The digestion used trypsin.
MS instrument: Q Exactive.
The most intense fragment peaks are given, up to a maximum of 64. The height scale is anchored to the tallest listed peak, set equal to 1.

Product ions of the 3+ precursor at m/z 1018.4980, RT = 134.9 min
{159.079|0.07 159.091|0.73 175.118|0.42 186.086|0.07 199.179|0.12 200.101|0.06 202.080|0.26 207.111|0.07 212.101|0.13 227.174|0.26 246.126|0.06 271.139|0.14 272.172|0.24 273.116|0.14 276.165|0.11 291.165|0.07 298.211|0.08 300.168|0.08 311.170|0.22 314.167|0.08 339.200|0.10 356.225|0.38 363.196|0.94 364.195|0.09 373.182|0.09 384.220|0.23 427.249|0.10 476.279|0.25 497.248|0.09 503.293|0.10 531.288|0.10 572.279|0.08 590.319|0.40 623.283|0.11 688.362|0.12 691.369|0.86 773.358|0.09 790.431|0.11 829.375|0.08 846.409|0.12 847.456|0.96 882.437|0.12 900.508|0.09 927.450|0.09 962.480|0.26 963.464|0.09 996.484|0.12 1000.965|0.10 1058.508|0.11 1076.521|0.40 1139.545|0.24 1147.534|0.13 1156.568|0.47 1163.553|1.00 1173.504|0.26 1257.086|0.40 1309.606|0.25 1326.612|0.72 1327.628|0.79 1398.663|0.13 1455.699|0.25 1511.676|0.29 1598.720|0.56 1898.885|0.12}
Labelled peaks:
1163.553	y11
847.456	y8
363.196	y3
691.369	y6
159.091	imm(W)
1326.612	y12
1598.720	y15
1156.568	b13
175.118	y1
590.319	y5
1076.521	y10
356.225	a5
1511.676	y14
202.080	internal SN
962.480	y9
1309.606	y12-NH3
476.279	y4
1139.545	b13-NH3
272.172	internal WI-CO
384.220	b5
311.170	internal PNV
271.139	b4
273.116	internal SNA
212.101	internal NP
846.409	b10
790.431	y7
1058.508	y10-H2O
276.165	y2
531.288	b6
503.293	a6
497.248	internal PNVW
829.375	b10-NH3
300.168	internal WI
186.086	internal NA
Ranking:
1) GGVGLFSGGNPNVWISNAYSNDGVTNISTR 99%
Modifications: none | Mass error: +2.7 ppm | Intensity explained: 73% | Precursor neutral mass: 3052.472 Da | Order taken from the database: G1-G4, S7-N10, P11-V13, W14-I15, N17-A18